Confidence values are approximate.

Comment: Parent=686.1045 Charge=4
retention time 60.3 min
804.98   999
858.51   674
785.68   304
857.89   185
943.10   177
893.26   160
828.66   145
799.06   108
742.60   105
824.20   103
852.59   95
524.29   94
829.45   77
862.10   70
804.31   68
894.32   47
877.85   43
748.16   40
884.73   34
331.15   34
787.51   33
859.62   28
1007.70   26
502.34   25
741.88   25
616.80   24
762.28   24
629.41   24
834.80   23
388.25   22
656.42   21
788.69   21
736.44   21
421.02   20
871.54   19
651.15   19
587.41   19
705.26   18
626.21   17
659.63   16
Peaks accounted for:
ion	m/z
b2	331.15
y4	502.34
b5	629.41
y13^2	736.44
y7	787.51
y7 M+1	788.69
y15^2	828.66
y23^3	857.89
b7	858.51
b7 M+1	859.62
y16^2	893.26
Candidate sequences:
#1 [Carbamidomethyl]-IC[Carbamidomethyl]GLQTKVESPQGLRDDTALNNVR (more likely than not)
#2 IC[Carbamidomethyl]GLQTK[Carbamidomethyl]VESPQGLRDDTALNNVR (less likely)
The site of the modification is ambiguous.
Organism: Gallus gallus

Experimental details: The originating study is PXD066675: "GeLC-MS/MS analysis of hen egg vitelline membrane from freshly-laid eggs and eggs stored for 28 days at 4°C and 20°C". Source organism: Gallus gallus. Conditions of this sample: strain: Lohmann Tradition laying hens; material: egg vitelline membrane; time: 0 days (freshly laid); treatment: none (freshly laid). The proteins had been digested by trypsin. Mass spectrometer used: LTQ Orbitrap Velos. Fragment masses are of low resolution, good to about 0.5 m/z.